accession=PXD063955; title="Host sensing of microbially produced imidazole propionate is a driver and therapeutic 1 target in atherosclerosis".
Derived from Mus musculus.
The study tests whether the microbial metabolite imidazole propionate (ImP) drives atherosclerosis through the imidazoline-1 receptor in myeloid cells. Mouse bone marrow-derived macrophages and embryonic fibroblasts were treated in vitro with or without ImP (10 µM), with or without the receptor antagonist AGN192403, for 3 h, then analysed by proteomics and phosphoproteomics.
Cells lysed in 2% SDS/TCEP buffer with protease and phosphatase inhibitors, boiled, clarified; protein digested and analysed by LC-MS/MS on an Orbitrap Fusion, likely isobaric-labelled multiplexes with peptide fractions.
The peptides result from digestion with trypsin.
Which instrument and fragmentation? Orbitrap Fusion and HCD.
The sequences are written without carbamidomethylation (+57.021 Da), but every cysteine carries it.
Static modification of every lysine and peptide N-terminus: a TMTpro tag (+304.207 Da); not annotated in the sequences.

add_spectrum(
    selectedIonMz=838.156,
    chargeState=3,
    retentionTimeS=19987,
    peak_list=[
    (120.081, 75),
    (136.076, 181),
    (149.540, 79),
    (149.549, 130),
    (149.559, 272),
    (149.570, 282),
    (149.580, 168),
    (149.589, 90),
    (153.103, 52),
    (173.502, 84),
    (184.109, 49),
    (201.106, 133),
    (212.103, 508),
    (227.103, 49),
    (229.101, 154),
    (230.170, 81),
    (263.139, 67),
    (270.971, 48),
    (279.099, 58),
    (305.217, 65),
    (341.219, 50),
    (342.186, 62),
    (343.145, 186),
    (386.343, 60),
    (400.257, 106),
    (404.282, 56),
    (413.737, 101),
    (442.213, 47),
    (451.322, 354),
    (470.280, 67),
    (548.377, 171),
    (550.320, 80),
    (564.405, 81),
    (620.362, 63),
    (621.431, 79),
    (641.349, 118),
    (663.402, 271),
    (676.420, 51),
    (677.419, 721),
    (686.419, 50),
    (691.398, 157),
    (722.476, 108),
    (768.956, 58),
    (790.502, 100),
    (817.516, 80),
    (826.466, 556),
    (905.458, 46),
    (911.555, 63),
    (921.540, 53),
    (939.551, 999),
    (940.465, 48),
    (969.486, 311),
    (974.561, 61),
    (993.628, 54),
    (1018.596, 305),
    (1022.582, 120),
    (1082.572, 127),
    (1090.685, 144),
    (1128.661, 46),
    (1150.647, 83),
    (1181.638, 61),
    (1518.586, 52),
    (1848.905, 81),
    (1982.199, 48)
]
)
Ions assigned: y1 +K = 451.322, y2 +I = 564.405, y3 +G = 621.431, y4 +T = 722.476, y7 +TGL = 993.628, y8 +P = 1090.685, b3 +SN(deam)L = 620.362, b4 +A = 691.398, b6 +YD = 969.486, b7 +I = 1082.572, b8 +V = 1181.638, a4 = 663.402, immonium Y = 136.076, cleaved tag = 305.217
Assignment: SN(deam)LAYDIVQLPTGLTGIK [0.95]
Mods: deamidation on N2 | Theoretical neutral mass: 2511.4445 Da | Bond coverage: 11 of 17 | Order taken from the database: S1-L3, Y5-D6, Q9-L10, T12-L14